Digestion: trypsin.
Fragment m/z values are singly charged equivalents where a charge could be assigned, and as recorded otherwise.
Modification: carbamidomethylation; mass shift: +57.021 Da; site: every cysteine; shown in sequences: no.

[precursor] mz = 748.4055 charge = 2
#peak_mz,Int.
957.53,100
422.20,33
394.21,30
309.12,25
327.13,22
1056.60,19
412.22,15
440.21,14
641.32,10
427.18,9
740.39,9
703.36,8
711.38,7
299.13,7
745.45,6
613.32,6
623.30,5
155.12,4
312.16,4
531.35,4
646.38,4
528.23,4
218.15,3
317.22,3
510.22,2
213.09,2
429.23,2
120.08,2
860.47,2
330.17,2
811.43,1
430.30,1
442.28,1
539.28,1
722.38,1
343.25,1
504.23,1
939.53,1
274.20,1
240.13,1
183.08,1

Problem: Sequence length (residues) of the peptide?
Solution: Peptide length = 15 residues.

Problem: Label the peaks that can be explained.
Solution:
183.08,b2
213.09,int PD
218.15,y2
299.13,a4
309.12,b4-H2O
312.16,int VPD
317.22,y3
327.13,b4
330.17,int DTL
412.22,a5
422.20,b5-H2O
427.18,int PDVD
429.23,int VDTL
430.30,y4
440.21,b5
528.23,int PDVDT
531.35,y5
539.28,b6
641.32,int PDVDTL
646.38,y6
745.45,y7
860.47,y8
957.53,y9
1056.60,y10

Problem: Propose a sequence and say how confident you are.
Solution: [Gln->pyro-Glu]-QAGSIVPDVDTLVAK [secure, 99%]